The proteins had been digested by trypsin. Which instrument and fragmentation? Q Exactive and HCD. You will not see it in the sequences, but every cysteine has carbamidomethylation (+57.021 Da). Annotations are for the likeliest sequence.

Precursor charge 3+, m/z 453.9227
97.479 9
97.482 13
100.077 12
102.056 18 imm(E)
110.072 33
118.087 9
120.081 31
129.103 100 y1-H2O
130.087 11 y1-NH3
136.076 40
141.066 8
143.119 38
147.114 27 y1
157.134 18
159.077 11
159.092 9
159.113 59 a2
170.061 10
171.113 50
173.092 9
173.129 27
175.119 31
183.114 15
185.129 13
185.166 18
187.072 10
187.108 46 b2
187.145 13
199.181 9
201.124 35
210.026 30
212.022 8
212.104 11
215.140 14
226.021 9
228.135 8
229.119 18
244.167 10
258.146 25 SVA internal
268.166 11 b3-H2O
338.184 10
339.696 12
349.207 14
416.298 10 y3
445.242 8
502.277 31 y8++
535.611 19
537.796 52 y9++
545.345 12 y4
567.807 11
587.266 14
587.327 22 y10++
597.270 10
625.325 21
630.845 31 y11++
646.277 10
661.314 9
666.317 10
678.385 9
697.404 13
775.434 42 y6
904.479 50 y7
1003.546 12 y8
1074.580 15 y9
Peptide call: VSVAVETEEIRK [high]
Modifications: none | Molecular formula: C58H102N16O21 | Precursor error: +4.2 ppm | Matched intensity: 43% | Bond coverage: 9 of 11 | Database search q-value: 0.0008 | Precursor neutral mass: 1358.746 Da | Residues the ladder does not order: T7-E8, I10-R11